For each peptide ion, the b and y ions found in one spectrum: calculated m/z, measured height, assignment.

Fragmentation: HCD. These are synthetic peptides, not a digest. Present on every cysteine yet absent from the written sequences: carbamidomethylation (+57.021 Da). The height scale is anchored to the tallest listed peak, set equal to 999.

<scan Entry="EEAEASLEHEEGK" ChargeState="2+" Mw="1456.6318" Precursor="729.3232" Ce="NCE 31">
<mz_array>147.113 204.134 259.092 330.130 462.219 500.241 564.762 599.278 600.281 728.321 928.437 999.474 1128.517 1199.554</mz_array>
<intensity_array>325 256 619 230 234 283 247 312 418 435 999 972 258 316</intensity_array>
<label>"y_1" "y_2" "b_2" "b_3" "y_4" "y_9^2+" "y_10^2+" "y_5" "y_11^2+" "y_6" "y_8" "y_9" "y_10" "y_11"</label>
</scan>

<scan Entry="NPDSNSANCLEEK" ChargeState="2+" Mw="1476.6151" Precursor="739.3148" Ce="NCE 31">
<mz_array>147.113 212.103 276.155 327.130 405.198 414.162 518.282 678.313 682.293 792.356 863.393 950.425 1064.468 1151.500 1266.527</mz_array>
<intensity_array>232 352 338 153 280 209 191 302 999 440 529 580 370 671 326</intensity_array>
<label>"y_1" "b_2" "y_2" "b_3" "y_3" "b_4" "y_4" "y_5" "y_12^2+" "y_6" "y_7" "y_8" "y_9" "y_10" "y_11"</label>
</scan>

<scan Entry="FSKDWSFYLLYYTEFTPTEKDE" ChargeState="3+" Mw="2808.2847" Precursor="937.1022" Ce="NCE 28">
<mz_array>148.060 263.087 359.666 391.182 520.225 531.240 644.324 718.325 819.373 966.441 1061.473 1095.484 1174.557 1196.532 1287.641 1359.595 1450.704 1522.658</mz_array>
<intensity_array>134 87 80 226 86 115 95 999 384 276 175 162 276 337 227 246 124 184</intensity_array>
<label>"y_1" "y_2" "y_6^2+" "y_3" "y_4" "b_8^2+" "b_10^2+" "y_6" "y_7" "y_8" "b_8" "y_9" "b_9" "y_10" "b_10" "y_11" "b_11" "y_12"</label>
</scan>

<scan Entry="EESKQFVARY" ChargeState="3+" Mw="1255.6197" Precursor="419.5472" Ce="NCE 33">
<mz_array>182.081 205.113 254.648 259.092 338.182 409.219 474.219 499.775 508.288 564.296 602.278 655.356 749.346 783.415 911.510</mz_array>
<intensity_array>23 4 12 7 62 999 25 24 486 4 18 235 6 143 5</intensity_array>
<label>"y_1" "y_3^2+" "y_4^2+" "b_2" "y_2" "y_3" "b_4" "y_8^2+" "y_4" "y_9^2+" "b_5" "y_5" "b_6" "y_6" "y_7"</label>
</scan>

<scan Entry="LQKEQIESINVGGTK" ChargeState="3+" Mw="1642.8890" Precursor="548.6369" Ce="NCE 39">
<mz_array>147.113 242.150 248.160 305.182 314.177 344.703 362.203 370.245 370.719 461.272 478.756 499.287 575.315 592.320 627.346 688.399 701.880 740.430 775.431 904.473 956.505 1017.557 1145.616 1274.659</mz_array>
<intensity_array>202 323 177 252 22 9 999 29 10 511 9 214 863 92 246 211 49 60 580 340 26 75 32 49</intensity_array>
<label>"y_1" "b_2" "y_2" "y_3" "b_5^2+" "y_7^2+" "y_4" "b_3" "b_6^2+" "y_5" "b_8^2+" "b_4" "y_6" "b_10^2+" "b_5" "y_7" "y_13^2+" "b_6" "y_8" "y_9" "b_8" "y_10" "y_11" "y_12"</label>
</scan>

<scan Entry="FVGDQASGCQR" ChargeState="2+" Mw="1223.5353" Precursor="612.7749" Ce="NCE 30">
<mz_array>175.119 247.144 304.166 419.193 520.230 539.241 607.262 618.288 678.299 806.357 921.384 922.372 978.406 1077.474</mz_array>
<intensity_array>81 235 53 77 156 83 399 31 345 238 110 36 999 37</intensity_array>
<label>"y_1" "b_2" "b_3" "b_4" "y_4" "y_10^2+" "y_5" "b_6" "y_6" "y_7" "y_8" "b_9" "y_9" "y_10"</label>
</scan>

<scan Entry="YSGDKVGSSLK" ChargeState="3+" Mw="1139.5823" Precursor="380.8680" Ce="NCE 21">
<mz_array>147.113 251.103 260.197 295.679 325.661 347.229 359.727 417.240 423.151 434.261 445.751 489.267 491.282 497.746 551.246 590.351 718.446 881.400</mz_array>
<intensity_array>33 74 10 10 4 9 36 18 5 14 409 999 113 4 7 39 6 6</intensity_array>
<label>"y_1" "b_2" "y_2" "y_6^2+" "b_6^2+" "y_3" "y_7^2+" "y_8^2+" "b_4" "y_4" "y_9^2+" "y_10^2+" "y_5" "b_10^2+" "b_5" "y_6" "y_7" "b_9"</label>
</scan>

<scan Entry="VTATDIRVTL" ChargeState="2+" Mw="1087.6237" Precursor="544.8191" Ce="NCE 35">
<mz_array>132.102 201.123 233.150 272.160 332.218 373.208 379.214 409.243 444.761 488.235 488.319 601.403 716.430 757.420 817.478 856.489 888.515 957.536 989.563</mz_array>
<intensity_array>49 311 49 6 8 18 11 10 4 8 161 999 310 82 489 14 972 10 373</intensity_array>
<label>"y_1" "b_2" "y_2" "b_3" "y_3" "b_4" "b_7^2+" "y_7^2+" "y_8^2+" "b_5" "y_4" "y_5" "y_6" "b_7" "y_7" "b_8" "y_8" "b_9" "y_9"</label>
</scan>

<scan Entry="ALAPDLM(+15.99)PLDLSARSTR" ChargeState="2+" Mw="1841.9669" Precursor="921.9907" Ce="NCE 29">
<mz_array>175.119 185.128 256.166 363.199 558.312 581.329 631.830 677.369 688.372 728.365 790.453 794.412 829.930 905.480 1053.529 1115.617 1587.816</mz_array>
<intensity_array>148 122 108 87 127 83 67 28 999 141 870 379 148 24 145 160 24</intensity_array>
<label>"y_1" "b_2" "b_3" "y_3" "y_10^2+" "b_6" "y_11^2+" "y_6" "y_12^2+" "b_7" "y_7" "y_14^2+" "y_15^2+" "y_8" "b_10" "y_10" "y_14"</label>
</scan>

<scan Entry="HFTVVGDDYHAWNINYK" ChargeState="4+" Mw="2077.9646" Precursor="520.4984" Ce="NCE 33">
<mz_array>147.113 243.129 285.135 310.176 386.182 424.219 485.251 523.264 537.303 584.319 604.796 651.346 662.309 719.823 748.334 797.868 837.425 908.462 1045.521</mz_array>
<intensity_array>602 255 520 225 404 205 999 214 78 51 147 134 174 61 843 91 230 241 66</intensity_array>
<label>"y_1" "b_4^2+" "b_2" "y_2" "b_3" "y_3" "b_4" "y_8^2+" "y_4" "b_5" "y_9^2+" "y_5" "y_10^2+" "y_11^2+" "y_12^2+" "y_13^2+" "y_6" "y_7" "y_8"</label>
</scan>

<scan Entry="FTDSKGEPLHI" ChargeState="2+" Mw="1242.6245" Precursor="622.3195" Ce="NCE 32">
<mz_array>249.123 269.161 364.150 440.748 451.182 479.298 498.261 548.785 556.772 579.277 665.362 765.341 793.457 862.394 880.489 975.478 995.516 1096.563</mz_array>
<intensity_array>206 999 117 167 104 512 123 193 146 62 390 205 133 68 173 766 339 102</intensity_array>
<label>"b_2" "y_2" "b_3" "y_8^2+" "b_4" "y_4" "y_9^2+" "y_10^2+" "b_10^2+" "b_5" "y_6" "b_7" "y_7" "b_8" "y_8" "b_9" "y_9" "y_10"</label>
</scan>

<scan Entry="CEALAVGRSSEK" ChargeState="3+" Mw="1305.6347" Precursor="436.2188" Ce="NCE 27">
<mz_array>147.113 290.081 332.175 361.118 381.709 417.227 473.769 509.288 573.809 580.772 663.342 762.410 833.448</mz_array>
<intensity_array>270 187 44 128 79 344 349 999 277 31 138 51 178</intensity_array>
<label>"y_1" "b_2" "y_6^2+" "b_3" "y_7^2+" "y_8^2+" "y_9^2+" "y_10^2+" "y_11^2+" "b_11^2+" "y_6" "y_7" "y_8"</label>
</scan>

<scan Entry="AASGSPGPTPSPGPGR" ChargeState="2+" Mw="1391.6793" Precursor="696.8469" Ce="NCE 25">
<mz_array>143.081 175.119 230.114 287.135 329.193 374.167 433.230 461.741 471.220 483.267 510.267 528.241 553.783 570.299 582.294 625.810 661.328 667.352 726.342 768.400 865.453 910.427 922.474 1019.527 1064.501 1106.559 1163.580 1218.575 1250.612</mz_array>
<intensity_array>13 4 11 9 16 150 24 5 13 122 999 34 90 9 42 122 12 180 80 9 102 59 77 573 10 23 14 4 20</intensity_array>
<label>"b_2" "y_1" "b_3" "b_4" "y_3" "b_5" "y_9^2+" "y_10^2+" "b_6" "y_5" "y_11^2+" "b_7" "y_12^2+" "y_6" "y_13^2+" "y_14^2+" "y_15^2+" "y_7" "b_9" "y_8" "y_9" "b_11" "y_10" "y_11" "b_13" "y_12" "y_13" "b_15" "y_14"</label>
</scan>

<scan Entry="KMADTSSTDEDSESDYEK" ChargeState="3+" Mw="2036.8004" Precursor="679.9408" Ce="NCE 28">
<mz_array>147.113 260.143 276.155 331.180 429.180 439.219 446.207 469.200 533.721 547.254 554.246 591.235 608.728 634.286 634.751 641.278 721.319 770.320 822.366 857.352 937.393 955.360 972.379 1066.436 1101.422 1181.463 1216.449 1268.495 1317.496</mz_array>
<intensity_array>217 56 131 132 88 278 250 64 73 227 230 71 30 374 87 999 358 620 305 931 698 67 984 210 331 207 274 47 56</intensity_array>
<label>"y_1" "b_2" "y_2" "b_3" "y_7^2+" "y_3" "b_4" "b_9^2+" "b_10^2+" "b_5" "y_4" "b_11^2+" "y_10^2+" "b_6" "b_12^2+" "y_5" "b_7" "y_6" "b_8" "y_7" "b_9" "y_17^2+" "y_8" "b_10" "y_9" "b_11" "y_10" "b_12" "y_11"</label>
</scan>